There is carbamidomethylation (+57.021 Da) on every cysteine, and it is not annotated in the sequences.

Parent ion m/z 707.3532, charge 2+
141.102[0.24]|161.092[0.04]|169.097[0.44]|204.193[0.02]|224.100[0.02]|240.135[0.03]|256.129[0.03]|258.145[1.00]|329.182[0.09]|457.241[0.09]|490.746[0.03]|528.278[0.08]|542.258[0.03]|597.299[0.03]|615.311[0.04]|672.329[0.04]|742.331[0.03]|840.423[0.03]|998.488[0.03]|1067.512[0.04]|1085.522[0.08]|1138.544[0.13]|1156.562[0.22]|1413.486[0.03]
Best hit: ADKAAASGPASASAPAA
Confidence: almost certain
Also possible: n/a
Bonds covered: 9 of 16 | Protein: Integral membrane protein 2C (Itm2c, Q91VK4) | Location: 18-34 | Precursor neutral mass: 1412.692 Da
Marked peaks: [(161.092, "y2"), (258.145, "y3"), (329.182, "y4"), (457.241, "b5"), (528.278, "b6"), (615.311, "b7"), (672.329, "b8"), (840.423, "b10"), (998.488, "b12"), (1085.522, "b13"), (1156.562, "b14"), (240.135, "y3-H2O"), (597.299, "b7-H2O"), (490.746, "b12-H2O^2"), (1067.512, "b13-H2O"), (1138.544, "b14-H2O"), (141.102, "int PA-CO"), (169.097, "int PA"), (256.129, "int PAS")]

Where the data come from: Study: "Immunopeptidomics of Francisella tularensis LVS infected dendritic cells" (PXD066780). MHC-II (I-Ab) complexes were immunoprecipitated with Y-3P antibody, acid-eluted and cleaned by SCX and C18 solid-phase extraction. Bacterial pellets were lysed in SDC and digested with Lys-C/trypsin. Nano-LC C18 reversed phase with positive-mode HCD DDA on a Q Exactive. The peptides were not produced by a protease digestion step. The mass spectrometer was Q Exactive.